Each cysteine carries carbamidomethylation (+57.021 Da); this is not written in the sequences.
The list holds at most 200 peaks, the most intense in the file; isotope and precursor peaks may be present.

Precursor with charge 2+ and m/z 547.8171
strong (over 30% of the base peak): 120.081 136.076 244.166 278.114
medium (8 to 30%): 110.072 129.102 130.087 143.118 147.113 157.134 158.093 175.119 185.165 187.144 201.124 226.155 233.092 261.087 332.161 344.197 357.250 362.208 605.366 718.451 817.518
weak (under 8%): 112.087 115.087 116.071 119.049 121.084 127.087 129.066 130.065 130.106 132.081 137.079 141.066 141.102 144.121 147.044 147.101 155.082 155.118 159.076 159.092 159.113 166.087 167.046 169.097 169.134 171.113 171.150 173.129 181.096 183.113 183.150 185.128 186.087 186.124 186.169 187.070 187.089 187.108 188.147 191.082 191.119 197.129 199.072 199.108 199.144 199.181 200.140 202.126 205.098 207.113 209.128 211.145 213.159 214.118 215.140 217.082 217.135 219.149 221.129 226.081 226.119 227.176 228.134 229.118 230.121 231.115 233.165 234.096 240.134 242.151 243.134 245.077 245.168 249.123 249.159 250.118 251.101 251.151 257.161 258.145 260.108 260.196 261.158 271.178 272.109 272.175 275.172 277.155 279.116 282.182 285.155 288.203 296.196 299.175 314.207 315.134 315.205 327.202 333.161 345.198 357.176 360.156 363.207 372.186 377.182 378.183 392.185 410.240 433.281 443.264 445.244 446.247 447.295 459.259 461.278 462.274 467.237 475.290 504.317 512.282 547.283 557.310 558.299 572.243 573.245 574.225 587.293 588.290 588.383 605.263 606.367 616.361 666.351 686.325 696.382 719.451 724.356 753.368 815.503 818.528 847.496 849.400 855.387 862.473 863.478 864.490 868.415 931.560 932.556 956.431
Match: YNVLTFLPK [uncertain, 50%] / YNVITFLPK [uncertain, 50%]
Ion assignments (top candidate):
147.11	y(1)
244.17	y(2)
357.25	y(3)
504.32	y(4)
605.37	y(5)
718.45	y(6)
817.52	y(7)
931.56	y(8)
278.11	b(2)
377.18	b(3)
129.10	y(1)-18
130.09	y(1)-17
226.16	y(2)-18
261.09	b(2)-17
360.16	b(3)-17
250.12	a(2)
183.15	int LP-28
185.17	int VL-28
186.12	int NV-28
187.14	int LT-28
197.13	int LT-18
211.15	int LP
213.16	int VL
214.12	int NV
215.14	int LT
221.13	int TF-28
231.12	int TF-18
233.17	int FL-28
249.12	int TF
261.16	int FL
296.20	int VLT-18
314.21	int VLT
327.20	int NVL
344.20	int LTF-18
362.21	int LTF
459.26	int TFLP
461.28	int VLTF
475.29	int LTFL
120.08	imm. F
136.08	imm. Y
121.08	imm. F M+1
130.11	y(1)-18 M+1
137.08	imm. Y M+1
186.17	int VL-28 M+1
188.15	int LT-28 M+1
245.17	y(2) M+1
279.12	b(2) M+1
345.20	int LTF-18 M+1
363.21	int LTF M+1
378.18	b(3) M+1
606.37	y(5) M+1
719.45	y(6) M+1
818.53	y(7) M+1
932.56	y(8) M+1

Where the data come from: Peptides were produced with trypsin as the protease. Data were collected on Q Exactive.